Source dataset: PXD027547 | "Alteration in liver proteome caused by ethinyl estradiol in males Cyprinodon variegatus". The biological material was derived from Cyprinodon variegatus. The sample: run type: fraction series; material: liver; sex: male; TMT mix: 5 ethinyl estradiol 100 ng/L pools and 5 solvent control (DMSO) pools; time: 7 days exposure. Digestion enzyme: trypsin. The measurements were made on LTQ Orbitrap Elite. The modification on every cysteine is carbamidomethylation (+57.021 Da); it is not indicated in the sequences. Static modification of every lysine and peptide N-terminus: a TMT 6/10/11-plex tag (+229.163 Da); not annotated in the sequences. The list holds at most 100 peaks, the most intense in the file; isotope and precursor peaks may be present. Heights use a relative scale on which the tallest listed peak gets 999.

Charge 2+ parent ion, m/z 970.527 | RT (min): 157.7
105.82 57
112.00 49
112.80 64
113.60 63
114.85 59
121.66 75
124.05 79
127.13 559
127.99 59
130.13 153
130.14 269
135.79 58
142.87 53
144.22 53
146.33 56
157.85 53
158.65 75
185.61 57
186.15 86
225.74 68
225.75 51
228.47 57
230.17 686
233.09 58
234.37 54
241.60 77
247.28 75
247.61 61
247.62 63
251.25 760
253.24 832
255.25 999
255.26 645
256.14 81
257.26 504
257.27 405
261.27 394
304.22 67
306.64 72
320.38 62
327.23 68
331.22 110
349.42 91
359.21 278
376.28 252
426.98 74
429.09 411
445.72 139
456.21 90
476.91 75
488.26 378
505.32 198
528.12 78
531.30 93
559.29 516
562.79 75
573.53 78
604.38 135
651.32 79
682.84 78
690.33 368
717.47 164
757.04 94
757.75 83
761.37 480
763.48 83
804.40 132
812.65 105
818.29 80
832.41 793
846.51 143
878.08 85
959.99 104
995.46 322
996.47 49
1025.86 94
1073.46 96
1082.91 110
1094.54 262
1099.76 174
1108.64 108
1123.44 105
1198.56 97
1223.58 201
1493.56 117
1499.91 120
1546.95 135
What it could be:
1. EEAMAAYVELVEK, almost certain, 99%
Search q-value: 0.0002
Protein: Diazepam binding inhibitor, acyl-CoA binding protein (A0A3Q2GR28)
Observed mass: 1939.039 Da
Assignments: 127.13 tag reporter; 130.13 tag reporter; 130.14 tag reporter; 230.17 whole tag; 331.22 a1; 359.21 b1; 376.28 y1; 488.26 b2; 505.32 y2; 531.30 a3; 559.29 b3; 604.38 y3; 690.33 b4; 717.47 y4; 761.37 b5; 832.41 b6; 846.51 y5; 995.46 b7; 996.47 b7 iso1; 1094.54 b8; 1108.64 y7; 1223.58 b9